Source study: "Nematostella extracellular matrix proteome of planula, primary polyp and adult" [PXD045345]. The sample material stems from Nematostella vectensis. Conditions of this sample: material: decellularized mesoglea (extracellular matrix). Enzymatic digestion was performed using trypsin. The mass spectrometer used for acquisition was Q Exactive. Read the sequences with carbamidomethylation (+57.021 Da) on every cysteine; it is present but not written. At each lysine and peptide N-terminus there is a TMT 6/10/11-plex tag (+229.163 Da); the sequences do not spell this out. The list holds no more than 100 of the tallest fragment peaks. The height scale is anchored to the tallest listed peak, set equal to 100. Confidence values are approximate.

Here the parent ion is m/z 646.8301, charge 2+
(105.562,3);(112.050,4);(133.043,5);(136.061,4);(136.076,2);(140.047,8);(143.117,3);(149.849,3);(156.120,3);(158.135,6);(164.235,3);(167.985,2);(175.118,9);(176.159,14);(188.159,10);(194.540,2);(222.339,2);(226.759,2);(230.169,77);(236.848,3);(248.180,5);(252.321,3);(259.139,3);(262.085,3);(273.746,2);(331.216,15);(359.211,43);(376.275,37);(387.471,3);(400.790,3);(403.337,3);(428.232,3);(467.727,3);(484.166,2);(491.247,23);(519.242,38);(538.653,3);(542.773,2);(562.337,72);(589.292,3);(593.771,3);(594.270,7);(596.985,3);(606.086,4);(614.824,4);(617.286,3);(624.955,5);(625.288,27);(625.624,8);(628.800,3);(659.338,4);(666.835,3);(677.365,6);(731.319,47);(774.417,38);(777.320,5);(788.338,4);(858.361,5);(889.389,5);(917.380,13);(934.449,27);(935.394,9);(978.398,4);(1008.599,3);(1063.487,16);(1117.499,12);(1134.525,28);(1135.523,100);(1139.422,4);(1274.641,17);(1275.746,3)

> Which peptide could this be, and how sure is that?
ECPDGEK, probability 0.99

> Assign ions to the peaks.
Imm-C(cam) (133.043) | whole tag (230.169) | a1+ (331.216) | b1+ (359.211) | y1+ (376.275) | y6++ (467.727) | a2+ (491.247) | b2+ (519.242) | y3+ (562.337) | y4+ (677.365) | b4+ (731.319) | y5+ (774.417) | b5+ (788.338) | a6+ (889.389) | b6+ (917.380) | y6+ (934.449)

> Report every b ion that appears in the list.
b1, b2, b4, b5 and b6.

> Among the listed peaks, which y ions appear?
y1, y3, y4, y5 and y6.

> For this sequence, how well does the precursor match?
Against the calculated m/z of 646.8315, the error is -2.1 ppm.